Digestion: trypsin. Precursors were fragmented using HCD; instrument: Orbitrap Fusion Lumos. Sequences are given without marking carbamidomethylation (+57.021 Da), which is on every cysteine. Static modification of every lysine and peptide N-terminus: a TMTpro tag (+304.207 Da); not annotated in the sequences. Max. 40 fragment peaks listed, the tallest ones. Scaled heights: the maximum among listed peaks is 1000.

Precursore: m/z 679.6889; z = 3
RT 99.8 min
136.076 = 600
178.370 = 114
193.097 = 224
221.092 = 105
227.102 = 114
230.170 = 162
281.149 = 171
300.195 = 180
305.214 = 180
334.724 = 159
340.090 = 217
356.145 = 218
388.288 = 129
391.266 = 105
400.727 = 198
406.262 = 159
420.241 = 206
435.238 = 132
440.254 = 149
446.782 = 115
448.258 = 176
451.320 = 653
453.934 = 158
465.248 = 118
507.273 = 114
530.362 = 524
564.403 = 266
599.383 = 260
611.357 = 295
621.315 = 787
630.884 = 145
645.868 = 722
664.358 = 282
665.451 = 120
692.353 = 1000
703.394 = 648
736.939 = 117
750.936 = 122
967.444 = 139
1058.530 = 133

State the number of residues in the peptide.
13 residues long.

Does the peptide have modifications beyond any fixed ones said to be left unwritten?
Yes, phosphorylation on S7.

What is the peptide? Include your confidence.
DSNAPKS(ph)PLTGYV
Posterior probability: 99%
Other candidates: none found

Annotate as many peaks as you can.
136.076 [Imm-Y], 193.097 [int. GY-CO], 221.092 [int. GY], 281.149 [y2], 305.214 [cleaved tag], 420.241 [b1], 507.273 [b2], 530.362 [int. PK], 611.357 [b6^2], 621.315 [b3], 645.868 [b7-H3PO4^2], 664.358 [y9-H2O^2], 692.353 [b4], 750.936 [b9-H3PO4^2]

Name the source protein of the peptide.
High mobility group protein 20A (Hmg20a, Q9DC33), residues 98 to 110.